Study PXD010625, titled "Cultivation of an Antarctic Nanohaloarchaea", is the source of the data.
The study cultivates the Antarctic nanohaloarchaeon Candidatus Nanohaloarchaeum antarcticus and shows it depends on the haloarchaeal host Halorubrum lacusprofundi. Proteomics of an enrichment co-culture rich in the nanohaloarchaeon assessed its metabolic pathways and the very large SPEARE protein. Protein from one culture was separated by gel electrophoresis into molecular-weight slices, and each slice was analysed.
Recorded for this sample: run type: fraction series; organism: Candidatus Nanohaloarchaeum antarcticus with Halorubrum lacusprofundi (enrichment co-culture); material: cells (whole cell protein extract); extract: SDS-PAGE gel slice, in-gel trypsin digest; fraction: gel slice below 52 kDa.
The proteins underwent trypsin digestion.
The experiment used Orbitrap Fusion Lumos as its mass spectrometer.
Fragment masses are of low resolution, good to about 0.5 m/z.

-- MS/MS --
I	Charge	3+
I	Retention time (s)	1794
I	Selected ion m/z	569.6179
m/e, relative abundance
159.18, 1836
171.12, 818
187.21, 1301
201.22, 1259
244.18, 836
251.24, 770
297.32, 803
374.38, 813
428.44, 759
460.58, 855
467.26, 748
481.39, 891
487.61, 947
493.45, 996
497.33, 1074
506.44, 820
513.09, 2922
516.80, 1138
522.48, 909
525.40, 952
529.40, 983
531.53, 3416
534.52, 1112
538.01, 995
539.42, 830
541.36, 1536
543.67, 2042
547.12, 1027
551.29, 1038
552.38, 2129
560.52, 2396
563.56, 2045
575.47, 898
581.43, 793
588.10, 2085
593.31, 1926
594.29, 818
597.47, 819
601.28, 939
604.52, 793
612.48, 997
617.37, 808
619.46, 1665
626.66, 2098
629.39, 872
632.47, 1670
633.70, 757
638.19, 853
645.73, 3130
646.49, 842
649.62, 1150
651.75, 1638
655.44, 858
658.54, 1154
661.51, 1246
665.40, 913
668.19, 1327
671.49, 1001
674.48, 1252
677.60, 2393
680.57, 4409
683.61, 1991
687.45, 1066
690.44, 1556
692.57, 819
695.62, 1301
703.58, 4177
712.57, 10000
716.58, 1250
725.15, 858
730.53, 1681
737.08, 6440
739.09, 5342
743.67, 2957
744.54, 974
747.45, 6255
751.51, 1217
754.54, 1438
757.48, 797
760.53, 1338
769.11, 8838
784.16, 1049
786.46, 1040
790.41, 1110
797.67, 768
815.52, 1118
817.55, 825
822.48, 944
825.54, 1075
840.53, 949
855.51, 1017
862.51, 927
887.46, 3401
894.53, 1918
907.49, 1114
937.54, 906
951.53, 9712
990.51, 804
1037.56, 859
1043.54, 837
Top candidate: AVLGDM[Oxidation]ELDDTLSRR (prob. 0.50); alternatively AVIGDM[Oxidation]ELDDTLSRR (prob. 0.50)
Leucine and isoleucine cannot be told apart here.
Precursor neutral mass: 1705.832 Da
Peak labels for the first candidate:
531.53	y4
632.47	y5
747.45	y6
862.51	y7
712.57	y12^2
769.11	y13^2
171.12	b2
645.73	b12^2